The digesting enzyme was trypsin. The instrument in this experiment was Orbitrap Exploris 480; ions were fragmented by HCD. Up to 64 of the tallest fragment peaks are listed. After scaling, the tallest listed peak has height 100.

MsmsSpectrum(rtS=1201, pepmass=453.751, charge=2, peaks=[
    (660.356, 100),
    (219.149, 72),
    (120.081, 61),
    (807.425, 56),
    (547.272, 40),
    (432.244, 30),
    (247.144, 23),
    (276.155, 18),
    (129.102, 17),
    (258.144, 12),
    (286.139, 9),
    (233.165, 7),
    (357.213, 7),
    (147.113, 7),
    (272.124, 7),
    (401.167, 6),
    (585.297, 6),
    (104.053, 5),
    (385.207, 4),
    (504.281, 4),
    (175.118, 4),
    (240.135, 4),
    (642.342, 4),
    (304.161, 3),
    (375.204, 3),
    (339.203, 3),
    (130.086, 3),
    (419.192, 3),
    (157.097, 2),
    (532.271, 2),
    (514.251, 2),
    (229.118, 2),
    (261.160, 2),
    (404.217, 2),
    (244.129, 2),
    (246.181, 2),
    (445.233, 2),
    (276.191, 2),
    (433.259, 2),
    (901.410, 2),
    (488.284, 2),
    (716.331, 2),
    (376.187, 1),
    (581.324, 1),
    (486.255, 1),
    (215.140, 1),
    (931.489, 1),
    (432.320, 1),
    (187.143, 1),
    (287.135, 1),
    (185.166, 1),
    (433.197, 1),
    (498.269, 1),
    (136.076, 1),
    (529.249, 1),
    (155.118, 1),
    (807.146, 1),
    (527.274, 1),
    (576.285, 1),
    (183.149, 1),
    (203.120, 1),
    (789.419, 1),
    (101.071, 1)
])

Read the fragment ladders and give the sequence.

Neutral mass 905.487 Da (precursor m/z 453.751, 2+).

y ions in order from the C-terminus, measured from water plus a proton (19.018):
y1 147.113: +128.095 = K
y2 276.155: +129.042 = E
y 432.244: +156.089 = possibly R, or G + V
y 547.272: +115.028 = D
y 660.356: +113.084 = L/I
y 807.425: +147.069 = F
Last y -> MH+ (whole peptide): 99.07 = V

b-ion series, N-terminus onward, starting at 1.007 (a proton):
b2 247.144: +246.137 = possibly F + V
b 532.271: +285.127 = possibly E + R
Difference between MH+ less water and the last b ion: 356.21 = a gap (residues unknown)

Given the precursor mass, the b ion at 532.271 and the y ion at 432.244 break bonds that are 57.01 apart: G
Given the precursor mass, the b ion at 532.271 and the y ion at 276.155 break bonds that are 99.08 apart: V

The peptide assignment is VFIDGVEK, for which the calculated mass is 905.486 Da. Caveat: nothing in these steps tells L from I.

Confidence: firm
Annotation:
- Imm-F, 120.08
- y1-H2O, 129.10
- y1-NH3, 130.09
- y1, 147.11
- int. GV, 157.10
- a2, 219.15
- int. ID, 229.12
- int. FI-CO, 233.17
- b2, 247.14
- y2-H2O, 258.14
- int. FI, 261.16
- int. DGV, 272.12
- y2, 276.16
- int. IDG, 286.14
- y3-H2O, 357.21
- int. FID, 376.19
- int. IDGV, 385.21
- int. DGVE, 401.17
- y7++, 404.22
- y4, 432.24
- p-NH3++, 445.23
- a5, 504.28
- b5, 532.27
- y5, 547.27
- y6-H2O, 642.34
- y6, 660.36
- y7-H2O, 789.42
- y7, 807.43